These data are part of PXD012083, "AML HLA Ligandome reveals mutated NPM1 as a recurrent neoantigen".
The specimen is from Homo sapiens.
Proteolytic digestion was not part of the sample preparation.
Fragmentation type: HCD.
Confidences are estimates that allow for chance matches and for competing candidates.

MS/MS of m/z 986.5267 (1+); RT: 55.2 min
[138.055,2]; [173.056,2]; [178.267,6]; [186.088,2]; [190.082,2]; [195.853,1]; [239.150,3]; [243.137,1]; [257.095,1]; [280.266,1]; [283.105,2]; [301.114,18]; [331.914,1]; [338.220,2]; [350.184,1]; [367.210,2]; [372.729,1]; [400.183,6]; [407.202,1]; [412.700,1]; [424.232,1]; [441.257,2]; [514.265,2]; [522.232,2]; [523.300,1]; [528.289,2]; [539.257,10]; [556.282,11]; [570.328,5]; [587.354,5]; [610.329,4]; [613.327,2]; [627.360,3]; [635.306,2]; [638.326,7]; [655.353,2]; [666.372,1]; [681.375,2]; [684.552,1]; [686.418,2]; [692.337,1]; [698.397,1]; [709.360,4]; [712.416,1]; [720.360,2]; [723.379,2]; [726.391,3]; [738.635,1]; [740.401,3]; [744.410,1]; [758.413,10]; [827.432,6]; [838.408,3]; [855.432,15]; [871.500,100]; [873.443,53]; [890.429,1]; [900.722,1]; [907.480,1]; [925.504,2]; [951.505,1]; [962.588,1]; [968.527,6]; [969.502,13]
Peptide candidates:
1. DGQVRVAEL, probability 0.99
Mods: none
Elemental formula: C41H71N13O15
Precursor mass error: +0.2 ppm
Intensity explained: 61%
Residues the ladder does not order: none
Labelled peaks:
871.50,y8
301.11,b3
855.43,b8
969.50,p-NH3
556.28,b5
539.26,b5-NH3
638.33,b6-NH3
400.18,b4
827.43,a8
570.33,y5-NH3
587.35,y5
709.36,b7-NH3
726.39,b7
838.41,b8-NH3
627.36,a6
441.26,int GQVR
655.35,b6
686.42,y6
173.06,b2
186.09,int GQ
528.29,a5
698.40,a7